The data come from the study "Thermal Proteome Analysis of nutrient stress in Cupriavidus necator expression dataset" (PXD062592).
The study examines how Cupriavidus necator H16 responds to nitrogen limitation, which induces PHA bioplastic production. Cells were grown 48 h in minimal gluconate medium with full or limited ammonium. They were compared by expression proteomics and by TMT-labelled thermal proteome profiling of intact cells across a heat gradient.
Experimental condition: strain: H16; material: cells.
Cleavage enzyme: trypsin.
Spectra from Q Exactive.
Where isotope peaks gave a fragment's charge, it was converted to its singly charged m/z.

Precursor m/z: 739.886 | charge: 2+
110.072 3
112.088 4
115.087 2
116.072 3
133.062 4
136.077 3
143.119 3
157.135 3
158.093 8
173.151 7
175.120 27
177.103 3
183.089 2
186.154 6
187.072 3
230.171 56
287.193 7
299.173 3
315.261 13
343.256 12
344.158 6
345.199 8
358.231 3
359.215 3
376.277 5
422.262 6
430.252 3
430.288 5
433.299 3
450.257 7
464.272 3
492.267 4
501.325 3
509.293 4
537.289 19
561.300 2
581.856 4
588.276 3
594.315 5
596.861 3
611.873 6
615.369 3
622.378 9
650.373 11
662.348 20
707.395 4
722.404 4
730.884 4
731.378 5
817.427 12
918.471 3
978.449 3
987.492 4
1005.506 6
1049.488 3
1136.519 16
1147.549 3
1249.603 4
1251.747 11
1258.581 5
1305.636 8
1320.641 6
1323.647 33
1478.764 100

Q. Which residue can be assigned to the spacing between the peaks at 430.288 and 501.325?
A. Gap: 71.037 | Match: alanine (A) | Residue mass: 71.037

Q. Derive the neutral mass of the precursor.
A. Neutral mass: 1477.757 Da; formula: (m/z − 1.00728) × 2.

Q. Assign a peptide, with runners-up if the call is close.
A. (tmt)-ISANSDTSIGER, probability 99%

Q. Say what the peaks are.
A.
  1478.764 precursor
  230.171 intact tag
  175.120 y1
  662.348 y6
  1136.519 y11
  315.261 a1
  343.256 b1
  817.427 b6
  158.093 y1-NH3
  344.158 y3-NH3
  1005.506 b8
  430.288 b2
  731.378 precursor-NH3++
  112.088 Imm-R-NH3
  730.884 precursor-H2O++
  987.492 b8-H2O
  1049.488 y10
  615.369 b4
  978.449 y9
  501.325 b3
  918.471 b7
  561.300 y5

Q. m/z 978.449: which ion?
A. m/z 978.449 is y9: the last 9 residues (NSDTSIGER), charge 1+.

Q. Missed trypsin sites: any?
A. None.

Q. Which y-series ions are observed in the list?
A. y1, y5, y6, y9, y10 and y11.